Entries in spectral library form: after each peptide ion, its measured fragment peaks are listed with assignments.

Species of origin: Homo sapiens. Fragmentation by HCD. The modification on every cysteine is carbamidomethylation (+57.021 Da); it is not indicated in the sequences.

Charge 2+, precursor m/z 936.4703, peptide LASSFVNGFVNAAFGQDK
BEGIN PEAKS
120.074  0.079
120.081  1.000 "immonium F"
129.103  0.107 "y1-H2O"
147.112  0.109 "y1"
157.134  0.147 "a2"
158.157  0.072
159.078  0.071 "internal AS"
185.129  0.516 "b2"
207.114  0.185 "internal SF-CO"
217.083  0.099
219.150  0.162
227.138  0.100
228.097  0.108
235.109  0.150 "internal SF"
254.150  0.094 "b3-H2O"
261.160  0.113
262.140  0.398 "y2"
272.162  0.179 "b3"
287.176  0.154
304.130  0.552
316.165  0.097
328.869  0.101
330.183  0.123
350.543  0.088
366.352  0.095
372.193  0.126 "y3-H2O"
374.209  0.123
375.166  0.148
385.585  0.092
392.994  0.231
447.222  0.982 "y4"
448.177  0.141
448.232  0.136
506.266  0.111 "b5"
509.986  0.114
521.149  0.112
594.288  0.742 "y5"
665.331  0.767 "y6"
683.583  0.104
736.365  0.155 "y7"
769.812  0.104
774.402  0.156
793.802  0.127
850.407  0.625 "y8"
851.400  0.139
949.470  0.722 "y9"
1096.544  0.201 "y10"
1153.565  0.594 "y11"
1197.646  0.158
1250.585  0.171 "y12-NH3"
1267.613  0.789 "y12"
1366.676  0.386 "y13"
END PEAKS
ID confidence: 0.99

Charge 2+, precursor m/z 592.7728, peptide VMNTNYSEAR
BEGIN PEAKS
110.097  0.027
155.118  0.458
167.055  0.015
171.076  0.020
175.119  0.054 "y1"
183.112  0.015
188.103  0.044 "internal NT-CO"
198.087  0.025 "internal NT-H2O"
203.121  0.594 "a2"
214.090  0.016
216.098  0.092 "internal NT"
229.064  0.017
231.116  0.187 "b2"
239.095  0.069
246.091  0.067 "internal MN"
246.156  0.150 "y2"
285.010  0.116
299.061  0.068
329.128  0.016 "internal MNT-H2O"
330.142  0.014 "internal NTN"
344.977  0.015
345.159  0.059 "b3"
347.137  0.020 "internal MNT"
355.070  0.398
373.080  0.015
375.199  0.049 "y3"
403.177  0.015
411.689  0.023 "y7-H2O++"
415.035  0.022
418.998  0.027
446.206  0.049 "b4"
460.197  0.017
460.698  0.018
462.231  0.244 "y4"
468.712  0.108 "y8-H2O++"
469.208  0.089 "y8-NH3++"
525.718  0.023
526.215  0.026
534.234  0.054 "y9-H2O++"
534.729  0.057 "y9-NH3++"
543.230  0.031
625.294  0.286 "y5"
722.313  0.029 "y6-NH3"
739.337  0.330 "y6"
822.371  0.029 "y7-H2O"
823.361  0.028 "y7-NH3"
840.384  0.366 "y7"
850.375  0.031
851.364  0.017
919.390  0.015
920.382  0.021
936.417  0.106 "y8-H2O"
937.404  0.240 "y8-NH3"
954.428  1.000 "y8"
965.398  0.015
1068.443  0.058 "y9-NH3"
1085.471  0.127 "y9"
1096.429  0.027
END PEAKS
ID confidence: 0.99

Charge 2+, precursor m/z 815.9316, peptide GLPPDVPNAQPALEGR
BEGIN PEAKS
213.087  0.022 "internal PD"
232.141  0.033 "y2"
239.095  0.021
285.009  0.011
299.061  0.030
310.141  0.053 "internal PPD"
355.071  0.068
381.213  0.043
409.210  0.082 "internal PPDV"
526.778  0.019 "y10++"
551.317  0.025 "a6"
579.315  0.056 "b6"
642.357  0.059 "y6"
682.352  0.035 "y13++"
722.363  0.017 "y14-NH3++"
730.879  1.000 "y14++"
770.414  0.010 "y7"
819.397  0.010
841.451  0.010 "y8"
1052.550  0.278 "y10"
1151.619  0.032 "y11"
1266.647  0.023 "y12"
1363.698  0.079 "y13"
END PEAKS
ID confidence: 0.99

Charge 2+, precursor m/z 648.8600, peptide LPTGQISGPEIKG
BEGIN PEAKS
143.118  0.207
155.082  0.062 "internal GP"
159.113  0.081
169.097  0.076
183.149  0.168 "a2"
185.127  0.080
186.124  0.075 "y2-H2O"
187.108  0.057 "y2-NH3"
199.107  0.160 "internal PT"
204.134  0.315 "y2"
211.144  0.161 "b2"
212.102  0.308
224.103  0.076
226.118  0.057
228.134  0.067
261.155  0.063
262.117  0.342
269.123  0.250 "internal TGQ-H2O"
287.134  0.066 "internal TGQ"
309.191  0.156
317.218  0.496 "y3"
332.193  0.080
354.213  0.188
359.191  0.120
382.208  0.062
384.189  0.201 "internal PTGQ"
458.955  0.291
466.229  0.066
484.239  0.055
497.271  0.245 "b5"
520.225  0.055
521.228  0.058
527.241  0.058
543.314  0.148 "y5"
569.806  0.057
583.807  0.054 "y12-NH3++"
591.823  0.117
592.319  1.000 "y12++"
600.334  0.320 "y6"
616.339  0.235
626.347  0.066
633.319  0.142
639.848  0.129
646.321  0.073
687.367  0.595 "y7"
715.410  0.193
717.354  0.068
748.349  0.142
786.442  0.328
800.451  0.339 "y8"
818.404  0.190
825.371  0.069
911.472  0.054
915.488  0.464
921.395  0.054
928.500  0.071
938.420  0.275
980.510  0.238 "b10"
985.526  0.344 "y10"
1037.493  0.143
1086.581  0.321 "y11"
1113.483  0.136
1183.634  0.068 "y12"
1194.487  0.133
END PEAKS
ID confidence: 0.99

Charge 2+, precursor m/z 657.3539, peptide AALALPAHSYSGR
BEGIN PEAKS
101.072  0.051
102.056  0.040
110.072  0.188 "immonium H"
112.087  0.028 "immonium R-NH3"
115.087  0.042 "a2"
120.081  0.074
128.071  0.043
129.103  0.172
130.087  0.054
136.076  0.069 "immonium Y"
141.102  0.032 "internal PA-CO"
143.082  0.066 "b2"
143.118  0.030
147.113  0.096
157.134  0.049 "internal AL-CO"
158.093  0.038 "y1-NH3"
169.098  0.050 "internal PA"
175.119  0.140 "y1"
185.129  0.101 "internal AL"
185.165  0.038
197.129  0.035
199.181  0.026
200.140  0.025
201.124  0.060
211.145  0.107 "internal LP"
213.161  0.077
214.119  0.032
225.124  0.113
228.135  0.034
229.119  0.033
243.135  0.028
249.124  0.053
253.118  0.030
256.166  0.630 "b3"
282.182  0.032 "internal ALP"
284.162  0.032
299.207  0.124 "a4"
306.155  0.039 "internal PAH"
324.230  0.043
327.203  0.414 "b4"
342.202  0.106
353.668  0.094 "y6++"
369.251  0.029 "internal ALAL"
389.186  0.029 "y7++"
395.266  0.043 "internal LALP"
412.293  0.032
416.267  0.040
437.713  0.216 "y8++"
469.259  0.026
472.269  0.026
482.239  0.033 "y4"
490.285  0.061
494.254  0.043 "y9++"
569.269  0.080 "y5"
639.328  0.030
706.330  0.072 "y6"
777.365  0.054 "y7"
856.400  0.040 "y8-H2O"
857.394  0.065 "y8-NH3"
874.418  1.000 "y8"
937.514  0.042
987.501  0.120 "y9"
1058.540  0.115 "y10"
1061.474  0.037
END PEAKS
ID confidence: 0.99

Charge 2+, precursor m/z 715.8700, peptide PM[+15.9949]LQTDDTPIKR
BEGIN PEAKS
110.071  0.028
128.503  0.026
129.102  0.076
130.954  0.027
136.075  0.040
147.112  0.037
153.102  0.051
169.133  0.042
175.118  0.278 "y1"
180.101  0.301
181.096  0.218 "b2-CH4SO"
185.492  0.030
236.759  0.046
245.095  0.569 "b2"
261.126  0.196 "internal M[+15.9949]L"
264.281  0.047
285.118  0.042
332.162  0.266
348.184  0.075
358.178  0.096 "b3"
419.221  0.057
445.535  0.047
486.239  0.085 "b4"
487.296  0.092
513.353  0.178 "y4"
546.866  0.052
593.821  0.071 "y10++"
614.400  0.405 "y5"
635.345  0.057
666.344  0.052
675.371  0.062
683.867  1.000 "precursor-CH4SO++"
686.344  0.066
706.859  0.267 "precursor-H2O++"
708.512  0.072
729.422  0.255 "y6"
825.376  0.064
826.376  0.074
844.453  0.164 "y7"
882.014  0.057
897.407  0.068
945.498  0.471 "y8"
983.437  0.075
984.445  0.293
1073.562  0.322 "y9"
1107.037  0.059
1168.563  0.262
1183.040  0.064
1186.630  0.610 "y10"
1443.053  0.061
END PEAKS
ID confidence: 0.99